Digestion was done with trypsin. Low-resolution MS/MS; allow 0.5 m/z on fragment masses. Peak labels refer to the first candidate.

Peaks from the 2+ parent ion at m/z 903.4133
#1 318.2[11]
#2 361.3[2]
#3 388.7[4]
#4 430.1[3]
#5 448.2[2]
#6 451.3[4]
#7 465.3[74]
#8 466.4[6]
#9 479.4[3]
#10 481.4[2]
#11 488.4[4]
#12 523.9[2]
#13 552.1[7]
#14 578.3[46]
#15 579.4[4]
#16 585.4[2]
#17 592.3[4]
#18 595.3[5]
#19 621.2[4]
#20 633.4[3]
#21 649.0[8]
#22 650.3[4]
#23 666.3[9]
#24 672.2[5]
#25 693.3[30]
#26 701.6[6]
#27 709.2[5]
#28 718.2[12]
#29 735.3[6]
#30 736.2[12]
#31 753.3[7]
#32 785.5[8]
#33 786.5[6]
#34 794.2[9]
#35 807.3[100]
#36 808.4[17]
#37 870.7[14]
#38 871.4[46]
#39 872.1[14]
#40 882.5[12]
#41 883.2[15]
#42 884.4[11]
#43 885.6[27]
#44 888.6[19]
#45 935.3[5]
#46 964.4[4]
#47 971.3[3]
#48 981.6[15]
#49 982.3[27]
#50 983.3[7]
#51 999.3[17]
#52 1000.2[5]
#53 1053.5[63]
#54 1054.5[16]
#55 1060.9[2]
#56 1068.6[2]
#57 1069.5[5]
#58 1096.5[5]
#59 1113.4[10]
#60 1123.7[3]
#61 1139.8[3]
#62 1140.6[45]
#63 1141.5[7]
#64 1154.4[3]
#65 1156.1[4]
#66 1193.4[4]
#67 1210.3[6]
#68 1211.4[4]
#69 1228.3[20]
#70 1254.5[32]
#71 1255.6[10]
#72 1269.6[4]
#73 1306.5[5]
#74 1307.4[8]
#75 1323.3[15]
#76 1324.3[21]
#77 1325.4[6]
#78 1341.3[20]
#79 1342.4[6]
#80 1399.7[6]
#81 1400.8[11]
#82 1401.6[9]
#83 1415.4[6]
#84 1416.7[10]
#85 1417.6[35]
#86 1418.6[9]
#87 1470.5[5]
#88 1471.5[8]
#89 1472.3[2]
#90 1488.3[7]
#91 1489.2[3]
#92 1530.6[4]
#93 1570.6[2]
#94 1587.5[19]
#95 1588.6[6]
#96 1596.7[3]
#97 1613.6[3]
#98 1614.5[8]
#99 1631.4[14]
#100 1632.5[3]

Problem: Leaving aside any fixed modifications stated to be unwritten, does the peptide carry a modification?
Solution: Yes, it is modified: oxidation on M2 and dioxidation on M5.

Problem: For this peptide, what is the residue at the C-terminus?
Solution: Arginine (R)

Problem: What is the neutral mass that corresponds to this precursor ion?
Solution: Neutral mass: 1804.812 Da; formula: (m/z − 1.00728) × 2.

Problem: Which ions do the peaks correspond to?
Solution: 1053.5 y8; 1140.6 y9; 1417.6 y11; 1254.5 y10; 1587.5 y13; 1054.5 y8 isotope; 883.2 b8-NH3; 736.2 b7-NH3; 1255.6 y10 isotope; 794.2 y13 2+; 666.3 b6; 1418.6 y11 isotope; 649.0 b6-NH3; 785.5 y13-H2O 2+; 552.1 b5; 753.3 b7; 1141.5 y9 isotope; 1588.6 y13 isotope; 735.3 b7-H2O; 709.2 y11 2+; 1530.6 y12; 1613.6 b14-H2O; 1570.6 y13-NH3

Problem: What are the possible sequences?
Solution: AM[Oxidation]GIM[Dioxidation]NSFLNDIFER 90%

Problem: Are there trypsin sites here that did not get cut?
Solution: Zero missed sites.

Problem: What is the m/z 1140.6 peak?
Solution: The peak at m/z 1140.6 comes from y9, that is, the last 9 residues (SFLNDIFER), charge 1+.